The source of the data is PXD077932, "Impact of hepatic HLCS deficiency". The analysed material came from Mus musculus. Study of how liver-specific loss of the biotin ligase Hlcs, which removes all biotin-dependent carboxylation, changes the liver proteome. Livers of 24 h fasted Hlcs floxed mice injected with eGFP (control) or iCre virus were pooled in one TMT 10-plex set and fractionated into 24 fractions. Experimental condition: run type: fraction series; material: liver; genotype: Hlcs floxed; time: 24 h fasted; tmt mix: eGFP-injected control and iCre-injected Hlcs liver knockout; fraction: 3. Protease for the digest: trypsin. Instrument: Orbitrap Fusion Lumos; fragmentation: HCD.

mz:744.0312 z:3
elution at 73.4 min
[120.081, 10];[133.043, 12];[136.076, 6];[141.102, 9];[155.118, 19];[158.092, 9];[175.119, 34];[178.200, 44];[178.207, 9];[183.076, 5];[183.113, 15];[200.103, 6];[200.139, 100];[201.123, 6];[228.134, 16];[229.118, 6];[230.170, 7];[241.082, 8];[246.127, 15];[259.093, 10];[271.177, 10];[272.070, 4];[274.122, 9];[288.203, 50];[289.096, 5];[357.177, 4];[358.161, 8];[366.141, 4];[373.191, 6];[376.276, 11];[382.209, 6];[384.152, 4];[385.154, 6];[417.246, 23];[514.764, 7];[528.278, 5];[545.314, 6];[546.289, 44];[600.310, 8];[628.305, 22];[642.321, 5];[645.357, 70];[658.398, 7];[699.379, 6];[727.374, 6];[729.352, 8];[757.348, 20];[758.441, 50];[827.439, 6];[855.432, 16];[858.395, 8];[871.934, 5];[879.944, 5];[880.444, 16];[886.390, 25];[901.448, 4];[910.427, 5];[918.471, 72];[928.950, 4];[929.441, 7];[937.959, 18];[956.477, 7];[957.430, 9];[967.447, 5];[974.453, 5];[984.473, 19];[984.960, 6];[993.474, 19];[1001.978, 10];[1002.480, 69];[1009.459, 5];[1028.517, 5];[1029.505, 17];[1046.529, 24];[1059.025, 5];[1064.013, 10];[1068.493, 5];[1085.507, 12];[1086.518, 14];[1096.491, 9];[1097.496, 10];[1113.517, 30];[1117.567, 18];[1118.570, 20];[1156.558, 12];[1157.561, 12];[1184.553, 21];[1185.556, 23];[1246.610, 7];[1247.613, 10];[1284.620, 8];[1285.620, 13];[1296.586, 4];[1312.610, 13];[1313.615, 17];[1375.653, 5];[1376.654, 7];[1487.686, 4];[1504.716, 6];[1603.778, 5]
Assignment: NIEDRVQEEAQC(cam)LVEELR
How sure: 99%
Mods: carbamidomethylation on C12; Explained intensity: 68%; Cleavages seen: 16 of 17; Precursor neutral mass: 2229.072 Da
Peak identities:
133.043,Imm-C(cam)
158.092,y1-NH3
175.119,y1
200.103,int. AQ
200.139,a2
201.123,int. VE-CO
228.134,b2
229.118,int. VE
241.082,int. EE-H2O
246.127,int. C(cam)L-CO
259.093,int. EE
271.177,y2-NH3
274.122,int. C(cam)L
288.203,y2
289.096,int. QC(cam)
357.177,b3
358.161,int. IED
373.191,int. C(cam)LV
417.246,y3
514.764,y8-H2O++
528.278,y4-H2O
546.289,y4
600.310,a5
628.305,b5
645.357,y5
699.379,a6
727.374,b6
758.441,y6
827.439,a7
855.432,b7
879.944,y14++
901.448,y7-NH3
918.471,y7
928.950,y15-NH3++
956.477,a8
967.447,b8-NH3
984.473,b8
993.474,y16-NH3++
1001.978,y16++
1028.517,y8-H2O
1029.505,y8-NH3
1046.529,y8
1096.491,b9-NH3
1097.496,b9-NH3 isotope
1113.517,b9
1117.567,y9
1118.570,y9 isotope
1156.558,a10
1157.561,a10 isotope
1184.553,b10
1185.556,b10 isotope
1246.610,y10
1247.613,y10 isotope
1284.620,a11
1312.610,b11
1313.615,b11 isotope
1375.653,y11
1376.654,y11 isotope